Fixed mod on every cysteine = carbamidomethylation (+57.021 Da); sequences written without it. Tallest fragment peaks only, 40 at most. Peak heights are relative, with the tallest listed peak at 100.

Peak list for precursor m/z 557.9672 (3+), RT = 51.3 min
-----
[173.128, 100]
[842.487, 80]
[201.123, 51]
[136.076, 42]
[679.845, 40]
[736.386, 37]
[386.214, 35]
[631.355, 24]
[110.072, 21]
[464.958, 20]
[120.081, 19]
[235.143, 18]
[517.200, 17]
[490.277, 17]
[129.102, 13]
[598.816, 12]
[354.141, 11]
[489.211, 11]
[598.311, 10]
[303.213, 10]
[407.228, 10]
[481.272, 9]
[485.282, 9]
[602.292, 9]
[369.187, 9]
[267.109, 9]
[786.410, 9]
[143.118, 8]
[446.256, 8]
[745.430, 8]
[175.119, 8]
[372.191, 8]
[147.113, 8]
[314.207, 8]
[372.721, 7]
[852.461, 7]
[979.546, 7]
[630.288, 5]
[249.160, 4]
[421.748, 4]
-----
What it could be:
#1 SLIYSEHPFIVPGGR 99%
Molecular formula: C78H118N20O21 | Theoretical neutral mass: 1670.8780 Da | Error: +1.0 ppm | Explained intensity: 75% | Bond coverage: 9 of 14 | Protein match: Trehalase (TREH, O43280) | Protein positions: 154-168 | Organism: Homo sapiens | Observed mass: 1670.880 Da | Residues the ladder does not order: S1-L2, S5-E6, F9-I10, P12-G14
Ions assigned: 110.072 [imm. H]; 120.081 [imm. F]; 136.076 [imm. Y]; 173.128 [a2]; 175.119 [y1]; 201.123 [b2]; 267.109 [int(EH)]; 314.207 [b3]; 354.141 [int(SEH)]; 369.187 [y4-NH3]; 386.214 [y4]; 421.748 [y8^2+]; 485.282 [y5]; 490.277 [y9^2+]; 517.200 [int(YSEH)]; 598.311 [y11^2+]; 598.816 [y11^2+ iso1]; 679.845 [y12^2+]; 736.386 [y13^2+]; 745.430 [y7]; 842.487 [y8]; 979.546 [y9]

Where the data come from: The sample material stems from Homo sapiens. Precursor fragmentation: HCD.